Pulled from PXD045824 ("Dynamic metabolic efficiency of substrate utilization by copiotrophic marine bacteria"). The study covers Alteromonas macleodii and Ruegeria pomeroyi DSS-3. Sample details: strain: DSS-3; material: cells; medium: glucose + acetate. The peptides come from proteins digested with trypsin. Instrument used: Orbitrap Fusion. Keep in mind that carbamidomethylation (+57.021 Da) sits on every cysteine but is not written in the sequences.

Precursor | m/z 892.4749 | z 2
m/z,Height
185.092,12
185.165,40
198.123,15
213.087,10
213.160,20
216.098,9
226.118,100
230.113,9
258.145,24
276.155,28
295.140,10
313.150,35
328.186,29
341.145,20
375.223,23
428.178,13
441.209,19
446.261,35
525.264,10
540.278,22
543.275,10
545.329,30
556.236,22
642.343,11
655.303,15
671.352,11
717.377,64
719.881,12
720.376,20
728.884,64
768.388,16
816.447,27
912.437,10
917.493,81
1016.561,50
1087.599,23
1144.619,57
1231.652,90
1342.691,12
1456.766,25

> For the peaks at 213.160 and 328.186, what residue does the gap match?
Gap of 115.026 observed, consistent with residue mass 115.027 for aspartate (D).

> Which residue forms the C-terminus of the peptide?
Lysine (K).

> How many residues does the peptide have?
18 residues long.

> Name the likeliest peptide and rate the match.
LVDPQSGAVTVGDVAVEK
How sure: confident, 99%

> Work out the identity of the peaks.
internal DP-CO (185.092), a2 (185.165), internal PQ-CO (198.123), internal DP (213.087), b2 (213.160), internal QS (216.098), internal PQ (226.118), y2-H2O (258.145), y2 (276.155), internal PQS-H2O (295.140), internal PQS (313.150), b3 (328.186), internal DPQ (341.145), y3 (375.223), internal DPQS (428.178), internal PQSGA (441.209), y4 (446.261), internal PQSGAV (540.278), y5 (545.329), y6-H2O (642.343), y14-H2O 2+ (671.352), y7 (717.377), y15-H2O 2+ (719.881), y15-NH3 2+ (720.376), y15 2+ (728.884), b8 (768.388), y8 (816.447), y9 (917.493), y10 (1016.561), y11 (1087.599), y12 (1144.619), y13 (1231.652), y14-NH3 (1342.691), y15 (1456.766)

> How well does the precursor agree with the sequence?
Theoretical m/z = 892.4754, thus error = -0.6 ppm.